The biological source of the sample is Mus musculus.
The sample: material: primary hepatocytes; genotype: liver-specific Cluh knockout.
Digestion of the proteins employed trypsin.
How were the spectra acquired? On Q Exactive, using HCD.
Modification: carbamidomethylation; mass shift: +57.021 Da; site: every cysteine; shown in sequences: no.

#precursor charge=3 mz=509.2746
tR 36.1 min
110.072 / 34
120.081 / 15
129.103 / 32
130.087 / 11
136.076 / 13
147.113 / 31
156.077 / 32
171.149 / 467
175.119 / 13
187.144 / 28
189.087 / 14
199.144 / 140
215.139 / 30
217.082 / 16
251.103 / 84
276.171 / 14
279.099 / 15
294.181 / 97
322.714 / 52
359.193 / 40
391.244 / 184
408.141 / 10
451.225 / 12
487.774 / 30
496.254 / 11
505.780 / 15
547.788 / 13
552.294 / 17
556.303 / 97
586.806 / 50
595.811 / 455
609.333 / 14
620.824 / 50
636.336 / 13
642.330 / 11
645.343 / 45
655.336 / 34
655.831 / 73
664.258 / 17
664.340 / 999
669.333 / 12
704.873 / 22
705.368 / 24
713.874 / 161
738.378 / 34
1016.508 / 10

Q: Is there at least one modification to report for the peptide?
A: No modification to report.

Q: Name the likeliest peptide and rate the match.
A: VVSETNDTRVLRH (99%)

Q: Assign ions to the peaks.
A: 156.08 = y1+; 391.24 = y6++; 505.78 = y8++; 556.30 = y9++; 620.82 = y10++; 664.34 = y11++; 713.87 = y12++; 199.14 = b2+; 547.79 = y9-NH3++; 655.34 = y11-H2O++; 655.83 = y11-NH3++; 704.87 = y12-H2O++; 705.37 = y12-NH3++; 171.15 = a2+; 189.09 = int(SE-CO); 217.08 = int(SE); 110.07 = imm. H

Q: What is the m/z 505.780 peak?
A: Identity of m/z 505.780: y8++ - the last 8 residues (NDTRVLRH), charge 2+.

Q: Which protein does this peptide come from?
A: Keratin, type I cytoskeletal 18 (Krt18, P05784), residues 411 to 423.